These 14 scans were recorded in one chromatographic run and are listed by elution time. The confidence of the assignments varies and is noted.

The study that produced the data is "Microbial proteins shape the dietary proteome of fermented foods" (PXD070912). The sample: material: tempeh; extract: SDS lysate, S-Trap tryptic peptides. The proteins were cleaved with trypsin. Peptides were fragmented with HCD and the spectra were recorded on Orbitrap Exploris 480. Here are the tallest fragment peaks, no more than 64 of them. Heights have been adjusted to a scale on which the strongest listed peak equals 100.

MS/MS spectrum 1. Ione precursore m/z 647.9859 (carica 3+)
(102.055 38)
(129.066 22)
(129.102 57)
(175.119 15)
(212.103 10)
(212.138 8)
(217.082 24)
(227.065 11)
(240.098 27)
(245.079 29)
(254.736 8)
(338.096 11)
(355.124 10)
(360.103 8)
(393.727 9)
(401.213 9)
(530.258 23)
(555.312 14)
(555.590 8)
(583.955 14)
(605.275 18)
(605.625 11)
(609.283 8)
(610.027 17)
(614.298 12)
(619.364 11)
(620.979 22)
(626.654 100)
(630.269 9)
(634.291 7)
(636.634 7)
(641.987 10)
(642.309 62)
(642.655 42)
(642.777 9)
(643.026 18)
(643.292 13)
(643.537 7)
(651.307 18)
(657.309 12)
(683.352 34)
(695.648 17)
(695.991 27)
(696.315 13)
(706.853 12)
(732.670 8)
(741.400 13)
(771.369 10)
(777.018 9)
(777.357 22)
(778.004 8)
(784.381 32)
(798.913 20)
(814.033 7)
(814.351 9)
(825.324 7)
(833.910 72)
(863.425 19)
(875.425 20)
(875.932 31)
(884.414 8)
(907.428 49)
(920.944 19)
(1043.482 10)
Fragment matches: 175.12 (y1 +R), 401.21 (y3 +PE), 530.26 (y4 +E), 683.35 (y11^2), 784.38 (y13^2 +SD), 833.91 (y14^2 +V), 907.43 (y15^2 +M[Oxidation]), 706.85 (b12^2), 771.37 (b13^2 +E), 212.14 (b2-64), 875.43 (b15-18^2), 626.65 (parent-64^3), 641.99 (parent-18^3), 642.31 (parent-17^3), 102.06 (E immonium), 875.93 (b15-18^2 M+1)
Proposed sequence: KM[Oxidation]VSDAVHKREDEPER
Probability correct: 99%
Runners-up: -
Bonds covered: 7 of 15

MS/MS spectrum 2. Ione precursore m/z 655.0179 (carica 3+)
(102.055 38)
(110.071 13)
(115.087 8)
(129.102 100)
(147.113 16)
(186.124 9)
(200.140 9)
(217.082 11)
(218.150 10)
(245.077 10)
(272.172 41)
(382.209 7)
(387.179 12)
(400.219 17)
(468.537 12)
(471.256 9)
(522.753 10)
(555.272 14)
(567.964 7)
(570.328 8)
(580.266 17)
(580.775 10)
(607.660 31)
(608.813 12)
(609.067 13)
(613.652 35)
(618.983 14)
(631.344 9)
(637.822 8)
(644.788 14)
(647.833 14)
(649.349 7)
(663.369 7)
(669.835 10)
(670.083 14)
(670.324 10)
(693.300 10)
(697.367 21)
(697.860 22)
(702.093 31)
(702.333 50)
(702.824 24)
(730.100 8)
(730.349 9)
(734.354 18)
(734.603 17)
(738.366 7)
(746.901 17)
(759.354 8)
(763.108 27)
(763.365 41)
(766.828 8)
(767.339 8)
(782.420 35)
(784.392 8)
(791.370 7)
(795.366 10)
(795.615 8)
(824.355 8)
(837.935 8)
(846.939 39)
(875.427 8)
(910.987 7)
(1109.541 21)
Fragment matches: 147.11 (y1 +K), 218.15 (y2 +A), 738.37 (y6), 875.43 (y7 +H), 1109.54 (y9 +PH), 555.27 (y9^2), 647.83 (y11^2 +GK), 697.37 (y12^2 +V), 746.90 (y13^2 +V), 782.42 (y14^2 +A), 846.94 (y15^2 +E), 910.99 (y16^2 +K), 607.66 (y16^3), 631.34 (y17^3 +A), 400.22 (b4), 471.26 (b5 +A), 570.33 (b6 +V), 129.10 (y1-18), 200.14 (y2-18), 837.94 (y15-18^2), 382.21 (b4-18), 115.09 (a2), 649.35 (parent-17^3), 102.06 (E immonium), 110.07 (H immonium)
Proposed sequence: AAKEAVVGKPHHEEVYAK
Probability correct: 99%
Runners-up: -
Bonds covered: 12 of 17

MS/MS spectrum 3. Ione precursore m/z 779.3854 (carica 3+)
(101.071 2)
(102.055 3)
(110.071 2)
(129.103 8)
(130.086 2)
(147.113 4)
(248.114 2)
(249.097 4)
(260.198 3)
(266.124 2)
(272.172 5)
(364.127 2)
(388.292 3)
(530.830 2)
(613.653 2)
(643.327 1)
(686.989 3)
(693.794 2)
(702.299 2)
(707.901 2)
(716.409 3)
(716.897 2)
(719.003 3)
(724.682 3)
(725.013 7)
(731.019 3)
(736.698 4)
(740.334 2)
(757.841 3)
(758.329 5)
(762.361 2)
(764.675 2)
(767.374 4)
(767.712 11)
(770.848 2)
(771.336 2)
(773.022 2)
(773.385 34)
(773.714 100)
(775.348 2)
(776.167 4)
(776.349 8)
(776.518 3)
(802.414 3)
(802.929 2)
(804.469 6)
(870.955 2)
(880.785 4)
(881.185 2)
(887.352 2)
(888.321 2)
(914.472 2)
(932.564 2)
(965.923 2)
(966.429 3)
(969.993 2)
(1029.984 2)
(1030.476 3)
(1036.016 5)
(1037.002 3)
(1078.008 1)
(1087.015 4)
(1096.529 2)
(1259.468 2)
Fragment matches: 147.11 (y1 +K), 260.20 (y2 +I), 388.29 (y3 +K), 804.47 (y7), 932.56 (y8 +K), 530.83 (y9^2 +K), 716.41 (y12^2 +QNE), 870.96 (y15^2 +HGD), 914.47 (y16^2 +S), 1036.02 (y18^2 +DQ), 736.70 (y19^3 +H), 266.12 (b2 +QH), 129.10 (y1-18), 130.09 (y1-17), 707.90 (y12-17^2), 969.99 (y17-17^2), 248.11 (b2-18), 249.10 (b2-17), 364.13 (b3-17), 887.35 (b8-18), 888.32 (b8-17), 1259.47 (b11-17), 693.79 (b12-18^2), 757.84 (b13-18^2), 758.33 (b13-17^2), 965.92 (b17-18^2), 966.43 (b17-17^2), 1029.98 (b18-18^2), 1030.48 (b18-17^2), 1087.02 (b19-17^2), 101.07 (a1), 773.39 (parent-18^3), 773.71 (parent-17^3), 102.06 (E immonium), 110.07 (H immonium)
Proposed sequence: QHDQSHGDQNEKKGIMDKIK
Probability correct: 99%
Runners-up: -
Bonds covered: 11 of 19

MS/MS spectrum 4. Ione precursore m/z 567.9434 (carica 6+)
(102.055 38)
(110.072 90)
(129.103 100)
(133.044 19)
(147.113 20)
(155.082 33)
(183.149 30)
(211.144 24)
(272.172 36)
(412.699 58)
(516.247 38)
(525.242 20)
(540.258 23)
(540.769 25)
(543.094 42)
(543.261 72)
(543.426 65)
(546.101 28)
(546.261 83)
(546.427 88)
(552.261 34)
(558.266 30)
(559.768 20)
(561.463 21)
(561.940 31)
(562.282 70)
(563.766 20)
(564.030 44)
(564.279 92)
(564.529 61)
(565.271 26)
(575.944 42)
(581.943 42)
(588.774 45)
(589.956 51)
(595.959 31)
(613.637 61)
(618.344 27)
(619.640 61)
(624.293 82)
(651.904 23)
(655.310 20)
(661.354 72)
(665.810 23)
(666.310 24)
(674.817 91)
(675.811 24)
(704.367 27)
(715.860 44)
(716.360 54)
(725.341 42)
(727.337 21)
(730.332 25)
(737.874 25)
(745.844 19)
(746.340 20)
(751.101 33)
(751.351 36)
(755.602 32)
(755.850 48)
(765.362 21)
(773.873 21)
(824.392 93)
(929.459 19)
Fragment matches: 147.11 (y1 +K), 727.34 (y6), 824.39 (y7 +P), 412.70 (y7^2), 588.77 (y10^2 +TNH), 624.29 (y11^2 +A), 674.82 (y12^2 +T), 725.34 (y13^2 +T), 773.87 (y14^2 +P), 516.25 (y14^3), 211.14 (b2 +LP), 562.28 (b17^3), 595.96 (b18^3 +T), 619.64 (b19^3 +A), 129.10 (y1-18), 665.81 (y12-18^2), 183.15 (a2), 102.06 (E immonium), 110.07 (H immonium), 666.31 (y12-18^2 M+1)
Proposed sequence: LPGVGGGNNNKEHAHTTTAPTTATNHPADQHEK
Probability correct: 90%
Runners-up: -
Bonds covered: 11 of 32

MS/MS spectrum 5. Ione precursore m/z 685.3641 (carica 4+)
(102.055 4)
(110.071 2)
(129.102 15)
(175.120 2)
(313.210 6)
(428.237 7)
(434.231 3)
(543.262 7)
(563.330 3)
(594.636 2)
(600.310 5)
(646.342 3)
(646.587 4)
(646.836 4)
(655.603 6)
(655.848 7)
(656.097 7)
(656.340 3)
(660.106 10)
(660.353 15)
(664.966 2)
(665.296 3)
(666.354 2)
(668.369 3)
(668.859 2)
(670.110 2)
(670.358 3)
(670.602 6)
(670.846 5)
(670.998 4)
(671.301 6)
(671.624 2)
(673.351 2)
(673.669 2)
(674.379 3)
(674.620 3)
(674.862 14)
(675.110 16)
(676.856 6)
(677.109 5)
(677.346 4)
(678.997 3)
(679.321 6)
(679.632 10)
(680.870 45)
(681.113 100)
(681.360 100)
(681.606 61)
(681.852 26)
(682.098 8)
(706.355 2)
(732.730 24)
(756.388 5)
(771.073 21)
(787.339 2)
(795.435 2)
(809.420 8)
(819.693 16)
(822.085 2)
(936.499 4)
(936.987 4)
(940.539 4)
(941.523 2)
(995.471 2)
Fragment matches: 795.44 (y17^2), 936.50 (y20^2 +PGQ), 732.73 (y23^3 +APR), 771.07 (y24^3 +D), 809.42 (y25^3 +D), 646.34 (y26^4 +R), 313.21 (b2 +RR), 428.24 (b3 +D), 543.26 (b4 +D), 434.23 (b7^2 +APR), 600.31 (b17^3), 656.34 (b19^3 +PA), 756.39 (b23^3), 102.06 (y1-18), 681.11 (parent-17^4), 646.59 (y26^4 M+1), 646.84 (y26^4 M+2), 681.36 (parent-17^4 M+1), 681.61 (parent-17^4 M+2), 681.85 (parent-17^4 M+3)
Proposed sequence: RRDDAPRPGQPGGQGPRPAGTAAPVRT
Probability correct: 90%
Runners-up: -
Bonds covered: 9 of 26

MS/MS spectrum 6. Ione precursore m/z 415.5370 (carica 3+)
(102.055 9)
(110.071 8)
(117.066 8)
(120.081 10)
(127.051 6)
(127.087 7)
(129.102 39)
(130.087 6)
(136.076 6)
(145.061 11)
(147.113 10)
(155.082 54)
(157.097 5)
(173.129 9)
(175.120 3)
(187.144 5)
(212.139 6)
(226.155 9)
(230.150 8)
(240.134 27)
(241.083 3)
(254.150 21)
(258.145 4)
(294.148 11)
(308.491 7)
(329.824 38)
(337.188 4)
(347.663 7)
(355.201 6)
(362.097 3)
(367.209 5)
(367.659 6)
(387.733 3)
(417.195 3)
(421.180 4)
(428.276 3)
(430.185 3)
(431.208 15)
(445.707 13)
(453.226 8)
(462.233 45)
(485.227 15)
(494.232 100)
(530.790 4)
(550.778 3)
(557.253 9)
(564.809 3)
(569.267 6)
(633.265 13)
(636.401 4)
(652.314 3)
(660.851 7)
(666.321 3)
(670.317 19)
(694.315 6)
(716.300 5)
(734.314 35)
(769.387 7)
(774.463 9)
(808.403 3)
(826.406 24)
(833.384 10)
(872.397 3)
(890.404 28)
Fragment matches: 147.11 (y1 +K), 294.15 (y2 +M[Oxidation]), 431.21 (y3 +H), 633.27 (y5 +SD), 734.31 (y6 +T), 367.66 (y6^2), 833.38 (y7 +V), 417.20 (y7^2), 890.40 (y8 +G), 445.71 (y8^2), 494.23 (y9^2 +P), 329.82 (y9^3), 550.78 (y10^2 +I), 145.06 (b2 +GS), 258.15 (b3 +I), 355.20 (b4 +P), 129.10 (y1-18), 130.09 (y1-17), 367.21 (y3-64), 569.27 (y5-64), 670.32 (y6-64), 716.30 (y6-18), 769.39 (y7-64), 826.41 (y8-64), 872.40 (y8-18), 462.23 (y9-64^2), 485.23 (y9-18^2), 127.05 (b2-18), 240.13 (b3-18), 337.19 (b4-18), 117.07 (a2), 230.15 (a3), 127.09 (int(PG-28)), 155.08 (int(PG)), 157.10 (int(GV)), 254.15 (int(PGV)), 557.25 (int(PGVTSD)), 110.07 (H immonium)
Proposed sequence: GSIPGVTSDHM[Oxidation]K
Probability correct: 99%
Runners-up: -
Bonds covered: 9 of 11

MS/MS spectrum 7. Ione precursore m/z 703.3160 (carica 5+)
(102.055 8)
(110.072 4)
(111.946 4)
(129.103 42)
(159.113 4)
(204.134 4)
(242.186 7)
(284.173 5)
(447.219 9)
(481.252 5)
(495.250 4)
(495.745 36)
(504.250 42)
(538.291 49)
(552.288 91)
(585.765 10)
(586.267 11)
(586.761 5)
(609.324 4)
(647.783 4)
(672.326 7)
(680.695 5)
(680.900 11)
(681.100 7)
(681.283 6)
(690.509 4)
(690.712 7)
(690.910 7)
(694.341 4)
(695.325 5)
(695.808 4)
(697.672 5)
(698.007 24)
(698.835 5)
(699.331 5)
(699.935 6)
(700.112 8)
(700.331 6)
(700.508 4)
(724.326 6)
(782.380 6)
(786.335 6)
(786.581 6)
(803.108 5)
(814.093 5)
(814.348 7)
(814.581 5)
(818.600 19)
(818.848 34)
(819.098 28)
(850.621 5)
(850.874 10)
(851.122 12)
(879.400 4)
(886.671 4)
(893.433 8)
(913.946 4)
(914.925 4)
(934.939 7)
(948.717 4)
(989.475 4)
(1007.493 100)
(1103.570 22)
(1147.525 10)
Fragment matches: 879.40 (y7), 886.67 (y24^3), 680.70 (y31^5), 242.19 (b2 +IK), 690.51 (parent-64^5), 102.06 (E immonium), 110.07 (H immonium), 680.90 (y31^5 M+1), 681.10 (y31^5 M+2), 690.71 (parent-64^5 M+1), 690.91 (parent-64^5 M+2)
Proposed sequence: IKETVVGKDDDDDDDHGDGHGGLKDDDVVEM[Oxidation]R
Probability correct: 60%
Runners-up: another sequence or form (40%)

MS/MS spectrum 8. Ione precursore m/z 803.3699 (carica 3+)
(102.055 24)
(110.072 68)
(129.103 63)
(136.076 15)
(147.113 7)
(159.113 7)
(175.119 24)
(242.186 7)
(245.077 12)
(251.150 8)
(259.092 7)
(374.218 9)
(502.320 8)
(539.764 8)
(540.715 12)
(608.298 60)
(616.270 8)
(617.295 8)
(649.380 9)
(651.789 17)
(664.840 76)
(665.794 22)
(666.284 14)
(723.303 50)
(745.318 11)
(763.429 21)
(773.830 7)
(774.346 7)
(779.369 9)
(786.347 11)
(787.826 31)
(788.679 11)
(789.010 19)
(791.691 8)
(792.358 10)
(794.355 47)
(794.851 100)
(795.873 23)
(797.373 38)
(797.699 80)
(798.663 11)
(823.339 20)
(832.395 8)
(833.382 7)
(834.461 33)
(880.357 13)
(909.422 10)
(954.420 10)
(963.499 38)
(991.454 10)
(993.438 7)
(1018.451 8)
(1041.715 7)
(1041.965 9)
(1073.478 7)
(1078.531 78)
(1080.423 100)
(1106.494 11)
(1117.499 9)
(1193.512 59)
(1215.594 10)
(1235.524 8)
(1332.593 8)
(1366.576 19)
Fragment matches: 175.12 (y1 +R), 374.22 (y3 +QA), 502.32 (y4 +K), 649.38 (y5 +F), 763.43 (y6 +N), 834.46 (y7 +A), 963.50 (y8 +E), 1078.53 (y9 +D), 539.76 (y9^2), 1215.59 (y10 +H), 608.30 (y10^2), 664.84 (y11^2 +L), 832.40 (y14^2 +GYD), 954.42 (y16^2 +DE), 616.27 (b5), 745.32 (b6 +E), 1080.42 (b9 +GYD), 540.72 (b9^2), 1193.51 (b10 +L), 665.79 (b11^2 +H), 723.30 (b12^2 +D), 787.83 (b13^2 +E), 823.34 (b14^2 +A), 880.36 (b15^2 +N), 1117.50 (b19^2), 1073.48 (b18-17^2), 797.37 (parent-18^3), 797.70 (parent-17^3), 245.08 (int(DE)), 251.15 (int(LH)), 102.06 (E immonium), 110.07 (H immonium), 136.08 (Y immonium)
Proposed sequence: TNERDEGYDLHDEANFKQAR
Probability correct: 99%
Runners-up: -
Bonds covered: 13 of 19

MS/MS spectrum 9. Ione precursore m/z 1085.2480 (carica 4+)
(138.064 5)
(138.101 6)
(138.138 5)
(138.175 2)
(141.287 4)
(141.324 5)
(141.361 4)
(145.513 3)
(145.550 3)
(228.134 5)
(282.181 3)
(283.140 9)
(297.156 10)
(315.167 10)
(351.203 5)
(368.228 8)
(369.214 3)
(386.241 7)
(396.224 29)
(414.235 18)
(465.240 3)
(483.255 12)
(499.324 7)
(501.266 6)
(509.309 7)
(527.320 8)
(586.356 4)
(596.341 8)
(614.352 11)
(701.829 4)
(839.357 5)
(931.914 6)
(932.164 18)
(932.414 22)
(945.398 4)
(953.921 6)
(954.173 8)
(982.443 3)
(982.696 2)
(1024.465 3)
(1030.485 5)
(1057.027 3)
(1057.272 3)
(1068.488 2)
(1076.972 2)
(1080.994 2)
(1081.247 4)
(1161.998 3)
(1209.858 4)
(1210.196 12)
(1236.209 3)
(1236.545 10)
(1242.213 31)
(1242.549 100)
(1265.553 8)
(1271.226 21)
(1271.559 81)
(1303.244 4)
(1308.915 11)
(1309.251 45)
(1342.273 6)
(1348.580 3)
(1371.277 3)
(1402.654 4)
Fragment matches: 1030.49 (y8), 1402.65 (y11 +EKD), 701.83 (y11^2), 839.36 (y13^2 +C[Carbamidomethyl]D), 945.40 (y15^2 +PD), 1209.86 (y29^3), 1242.21 (y30^3 +P), 1271.23 (y31^3 +S), 1308.92 (y32^3 +I), 228.13 (b3 +GGL), 315.17 (b4 +S), 414.24 (b5 +V), 527.32 (b6 +I), 614.35 (b7 +S), 297.16 (b4-18), 396.22 (b5-18), 509.31 (b6-18), 596.34 (b7-18), 386.24 (a5), 499.32 (a6), 586.36 (a7), 1080.99 (parent-17^4), 501.27 (int(EKDK)), 1081.25 (parent-17^4 M+1), 1210.20 (y29^3 M+1), 1242.55 (y30^3 M+1), 1271.56 (y31^3 M+1), 1309.25 (y32^3 M+1)
Proposed sequence: GGLSVISPPTEEQQQRPEEEEKPDC[Carbamidomethyl]DEKDKHC[Carbamidomethyl]QSQSR
Probability correct: 90%
Runners-up: -
Bonds covered: 10 of 36

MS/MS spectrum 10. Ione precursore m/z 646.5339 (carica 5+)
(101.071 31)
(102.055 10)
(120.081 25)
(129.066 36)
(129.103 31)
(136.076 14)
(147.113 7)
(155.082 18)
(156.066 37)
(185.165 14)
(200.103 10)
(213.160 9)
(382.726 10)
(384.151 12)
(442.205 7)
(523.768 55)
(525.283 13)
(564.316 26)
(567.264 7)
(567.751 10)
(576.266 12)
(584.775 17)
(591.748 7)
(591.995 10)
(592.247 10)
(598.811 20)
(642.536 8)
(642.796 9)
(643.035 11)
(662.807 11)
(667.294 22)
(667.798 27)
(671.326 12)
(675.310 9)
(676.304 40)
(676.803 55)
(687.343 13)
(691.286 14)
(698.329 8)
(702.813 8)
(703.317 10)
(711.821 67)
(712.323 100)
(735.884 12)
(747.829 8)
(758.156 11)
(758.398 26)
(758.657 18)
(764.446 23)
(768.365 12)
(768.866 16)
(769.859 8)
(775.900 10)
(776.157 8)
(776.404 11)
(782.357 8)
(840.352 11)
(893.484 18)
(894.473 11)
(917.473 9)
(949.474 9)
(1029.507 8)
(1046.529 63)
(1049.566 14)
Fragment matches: 764.45 (y6), 382.73 (y6^2), 893.48 (y7 +E), 1049.57 (y9 +GV), 525.28 (y9^2), 598.81 (y10^2 +M[Oxidation]), 129.07 (b2 +GA), 200.10 (b3 +A), 735.88 (b16^2), 101.07 (a2), 102.06 (E immonium), 120.08 (F immonium)
Proposed sequence: GAAPGHANTLGRPGVNFGGTTVM[Oxidation]GVEPLHELR
Probability correct: 90%
Runners-up: -
Bonds covered: 7 of 31

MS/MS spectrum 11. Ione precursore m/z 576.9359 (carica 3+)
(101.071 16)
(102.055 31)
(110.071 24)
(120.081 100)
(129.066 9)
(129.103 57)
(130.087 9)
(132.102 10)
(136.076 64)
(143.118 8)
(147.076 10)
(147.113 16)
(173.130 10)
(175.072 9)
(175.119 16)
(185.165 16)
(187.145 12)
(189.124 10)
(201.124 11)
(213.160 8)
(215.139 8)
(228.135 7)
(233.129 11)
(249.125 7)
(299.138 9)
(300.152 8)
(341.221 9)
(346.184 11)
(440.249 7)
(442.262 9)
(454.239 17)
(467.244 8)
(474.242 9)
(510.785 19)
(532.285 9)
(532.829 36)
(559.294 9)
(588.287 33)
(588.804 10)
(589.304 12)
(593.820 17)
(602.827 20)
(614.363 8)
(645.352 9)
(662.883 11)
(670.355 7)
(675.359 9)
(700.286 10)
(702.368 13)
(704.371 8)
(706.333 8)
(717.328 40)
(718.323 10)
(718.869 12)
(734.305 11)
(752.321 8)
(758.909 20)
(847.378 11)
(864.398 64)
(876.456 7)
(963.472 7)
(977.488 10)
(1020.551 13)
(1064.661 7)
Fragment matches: 175.12 (y1 +R), 346.18 (y3 +NG), 474.24 (y4 +Q), 588.29 (y5 +N), 717.33 (y6 +E), 864.40 (y7 +F), 977.49 (y8 +L), 175.07 (b2 +SS), 752.32 (b7), 734.31 (b7-18), 147.08 (a2), 101.07 (Q immonium), 102.06 (E immonium), 120.08 (F immonium)
Proposed sequence: SSNSFQTLFENQNGR
Probability correct: 99%
Runners-up: -
Bonds covered: 8 of 14

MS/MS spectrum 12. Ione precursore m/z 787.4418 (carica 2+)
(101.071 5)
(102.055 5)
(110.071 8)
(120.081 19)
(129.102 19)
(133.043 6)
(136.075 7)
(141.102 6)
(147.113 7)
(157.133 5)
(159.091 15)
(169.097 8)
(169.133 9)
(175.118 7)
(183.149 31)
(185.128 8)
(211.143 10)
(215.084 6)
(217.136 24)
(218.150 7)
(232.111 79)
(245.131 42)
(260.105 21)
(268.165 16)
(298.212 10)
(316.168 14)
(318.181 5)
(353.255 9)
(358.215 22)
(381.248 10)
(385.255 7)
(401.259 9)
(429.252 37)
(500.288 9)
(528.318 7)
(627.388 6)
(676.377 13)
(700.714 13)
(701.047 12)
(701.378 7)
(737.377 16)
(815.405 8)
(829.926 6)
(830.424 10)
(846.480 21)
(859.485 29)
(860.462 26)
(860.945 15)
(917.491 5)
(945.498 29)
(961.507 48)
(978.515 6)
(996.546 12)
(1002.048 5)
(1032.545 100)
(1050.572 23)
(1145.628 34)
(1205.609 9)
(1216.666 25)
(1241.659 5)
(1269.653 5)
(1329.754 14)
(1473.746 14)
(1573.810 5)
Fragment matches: 175.12 (y1 +R), 385.26 (y3 +PI), 676.38 (y6 +GSF), 846.48 (y8 +GL), 961.51 (y9 +D), 1032.55 (y10 +A), 1145.63 (y11 +I), 1216.67 (y12 +A), 1329.75 (y13 +L), 245.13 (b2 +IM), 358.22 (b3 +L), 429.25 (b4 +A), 217.14 (a2), 401.26 (a4), 298.21 (int(LAI)), 316.17 (int(MLA)), 120.08 (F immonium)
Proposed sequence: IMLAIADGLGSFPIR
Probability correct: 99%
Runners-up: -
Bonds covered: 9 of 14
Likely co-fragmented peptide: C[Carbamidomethyl]VPIGLFVGFC[Carbamidomethyl]IHPTGLSSVAK, 3+, precursor 787.08. Ions: 147.11 (y1), 218.15 (y2), 260.11 (b2), 859.49 (y9), 996.55 (y10), 1269.65 (y12), 1473.75 (y14)

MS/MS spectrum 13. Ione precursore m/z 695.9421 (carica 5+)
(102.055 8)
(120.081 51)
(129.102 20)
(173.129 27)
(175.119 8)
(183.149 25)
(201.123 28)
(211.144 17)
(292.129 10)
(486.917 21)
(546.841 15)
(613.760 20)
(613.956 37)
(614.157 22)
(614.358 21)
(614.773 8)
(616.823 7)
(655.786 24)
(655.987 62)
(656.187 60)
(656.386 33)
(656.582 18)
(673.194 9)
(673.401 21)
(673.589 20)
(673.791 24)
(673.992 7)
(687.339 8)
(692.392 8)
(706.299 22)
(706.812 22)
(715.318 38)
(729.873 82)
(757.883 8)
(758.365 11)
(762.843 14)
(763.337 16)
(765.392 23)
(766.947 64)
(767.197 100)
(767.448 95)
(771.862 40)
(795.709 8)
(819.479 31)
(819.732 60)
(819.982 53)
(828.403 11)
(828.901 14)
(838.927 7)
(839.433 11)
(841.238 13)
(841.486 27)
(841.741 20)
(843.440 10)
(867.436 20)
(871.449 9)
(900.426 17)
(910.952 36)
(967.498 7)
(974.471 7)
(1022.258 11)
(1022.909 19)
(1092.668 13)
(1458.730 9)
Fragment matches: 175.12 (y1 +R), 843.44 (y7), 616.82 (y10^2 +FLE), 1458.73 (y12 +PE), 729.87 (y12^2), 486.92 (y12^3), 765.39 (y13^2 +A), 838.93 (y14^2 +F), 867.44 (y15^2 +G), 910.95 (y16^2 +S), 967.50 (y17^2 +L), 614.77 (b10^2), 715.32 (b13^2 +GGS), 771.86 (b14^2 +I), 828.40 (b15^2 +L), 900.43 (b17^2 +SG), 706.81 (b13-17^2), 292.13 (int(SGF)), 102.06 (E immonium), 120.08 (F immonium), 828.90 (b15^2 M+1), 839.43 (y14^2 M+1)
Proposed sequence: GKRQQEEENEGGSILSGFAPEFLEHAFVVDR
Probability correct: 90%
Runners-up: -
Bonds covered: 11 of 30

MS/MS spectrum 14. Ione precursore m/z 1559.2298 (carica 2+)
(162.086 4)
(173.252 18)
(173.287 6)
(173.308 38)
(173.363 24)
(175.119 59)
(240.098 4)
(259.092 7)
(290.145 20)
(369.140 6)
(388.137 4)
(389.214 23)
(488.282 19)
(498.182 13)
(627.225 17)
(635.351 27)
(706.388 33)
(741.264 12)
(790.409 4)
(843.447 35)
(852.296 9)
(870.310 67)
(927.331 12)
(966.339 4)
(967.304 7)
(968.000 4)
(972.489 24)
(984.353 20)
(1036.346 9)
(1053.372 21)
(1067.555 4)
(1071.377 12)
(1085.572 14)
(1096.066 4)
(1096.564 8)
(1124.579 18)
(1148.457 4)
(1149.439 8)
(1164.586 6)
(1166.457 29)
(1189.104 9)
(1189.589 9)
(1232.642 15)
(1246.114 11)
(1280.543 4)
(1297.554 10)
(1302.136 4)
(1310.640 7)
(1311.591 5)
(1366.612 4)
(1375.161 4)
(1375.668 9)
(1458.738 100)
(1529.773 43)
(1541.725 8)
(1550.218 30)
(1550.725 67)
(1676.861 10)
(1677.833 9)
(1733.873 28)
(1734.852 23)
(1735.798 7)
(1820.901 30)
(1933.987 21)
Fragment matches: 175.12 (y1 +R), 290.15 (y2 +D), 389.21 (y3 +V), 488.28 (y4 +V), 635.35 (y5 +F), 706.39 (y6 +A), 843.45 (y7 +H), 972.49 (y8 +E), 1085.57 (y9 +L), 1232.64 (y10 +F), 1458.74 (y12 +PE), 1529.77 (y13 +A), 1733.87 (y15 +GF), 1820.90 (y16 +S), 1933.99 (y17 +L), 1067.56 (y19^2 +SI), 1096.07 (y20^2 +G), 1124.58 (y21^2 +G), 1189.10 (y22^2 +E), 1246.11 (y23^2 +N), 1310.64 (y24^2 +E), 1375.16 (y25^2 +E), 240.10 (b2 +[Gln->pyro-Glu]-QQ), 369.14 (b3 +E), 498.18 (b4 +E), 627.23 (b5 +E), 741.26 (b6 +N), 870.31 (b7 +E), 927.33 (b8 +G), 984.35 (b9 +G), 1071.38 (b10 +S), 1297.55 (b12 +IL), 852.30 (b7-18), 966.34 (b9-18), 1053.37 (b10-18), 1166.46 (b11-18), 1550.22 (parent-18^2), 1550.73 (parent-17^2), 259.09 (int(EE)), 388.14 (int(EEE)), 1096.56 (y20^2 M+1), 1375.67 (y25^2 M+1)
Proposed sequence: [Gln->pyro-Glu]-QQEEENEGGSILSGFAPEFLEHAFVVDR
Probability correct: 99%
Runners-up: -
Bonds covered: 24 of 27